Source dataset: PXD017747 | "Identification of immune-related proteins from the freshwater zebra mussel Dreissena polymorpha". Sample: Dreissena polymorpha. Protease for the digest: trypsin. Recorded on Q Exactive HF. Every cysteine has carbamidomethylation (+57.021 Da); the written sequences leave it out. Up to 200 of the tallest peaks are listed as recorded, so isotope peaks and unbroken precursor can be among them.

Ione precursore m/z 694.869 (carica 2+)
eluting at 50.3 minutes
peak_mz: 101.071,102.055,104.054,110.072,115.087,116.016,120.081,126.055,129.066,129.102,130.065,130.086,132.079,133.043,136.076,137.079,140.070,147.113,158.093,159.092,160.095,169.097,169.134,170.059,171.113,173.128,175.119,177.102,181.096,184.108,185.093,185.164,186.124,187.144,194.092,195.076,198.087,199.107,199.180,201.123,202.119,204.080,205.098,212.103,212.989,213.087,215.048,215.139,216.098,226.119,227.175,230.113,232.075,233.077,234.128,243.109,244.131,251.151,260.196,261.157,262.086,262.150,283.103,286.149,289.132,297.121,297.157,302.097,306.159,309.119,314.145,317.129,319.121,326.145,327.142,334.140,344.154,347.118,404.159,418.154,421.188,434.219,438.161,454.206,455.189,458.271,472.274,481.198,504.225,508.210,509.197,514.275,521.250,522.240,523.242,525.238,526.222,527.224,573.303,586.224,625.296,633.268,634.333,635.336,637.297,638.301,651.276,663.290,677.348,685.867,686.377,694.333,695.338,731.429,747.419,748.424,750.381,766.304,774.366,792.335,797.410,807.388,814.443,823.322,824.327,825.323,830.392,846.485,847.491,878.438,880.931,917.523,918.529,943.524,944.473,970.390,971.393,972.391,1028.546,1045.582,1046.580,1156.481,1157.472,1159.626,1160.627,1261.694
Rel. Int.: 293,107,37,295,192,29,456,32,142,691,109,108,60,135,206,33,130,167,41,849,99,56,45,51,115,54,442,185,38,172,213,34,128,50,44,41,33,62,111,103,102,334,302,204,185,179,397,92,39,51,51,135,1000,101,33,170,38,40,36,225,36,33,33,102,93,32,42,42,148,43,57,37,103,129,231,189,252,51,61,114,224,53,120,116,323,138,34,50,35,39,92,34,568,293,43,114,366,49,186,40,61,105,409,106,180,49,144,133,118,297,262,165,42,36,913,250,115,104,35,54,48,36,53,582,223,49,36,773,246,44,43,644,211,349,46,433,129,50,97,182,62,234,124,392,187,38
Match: QTNQAVLISMQR [99%]
Modifications: none
Formula: C57H101N19O19S
Calculated mass: 1387.7242 Da
Source protein: Uncharacterized protein (DPMN_108715, A0A9D4K9F4)
Species: Dreissena polymorpha
Residues whose order the peaks leave open: Q1-T2, M10-Q11
Assigned peaks: a1 (101.071) | imm. M (104.054) | y1-NH3 (158.093) | y1 (175.119) | a2 (202.119) | b2-H2O (212.103) | b2-NH3 (213.087) | b2 (230.113) | y2-NH3 (286.149) | internal NQA (314.145) | b3-H2O (326.145) | b3 (344.154) | y3 (434.219) | b4-H2O (454.206) | b4-NH3 (455.189) | y4-NH3 (504.225) | y4 (521.250) | b5-H2O (525.238) | b5-NH3 (526.222) | b5-NH3 isotope (527.224) | b6-NH3 (625.296) | y5 (634.333) | y5 isotope (635.336) | precursor-H2O++ (685.867) | y6 (747.419) | y6 isotope (748.424) | y7 (846.485) | y7 isotope (847.491) | y8 (917.523) | y8 isotope (918.529) | y9-NH3 (1028.546) | y9 (1045.582) | y9 isotope (1046.580) | y10 (1159.626) | y10 isotope (1160.627)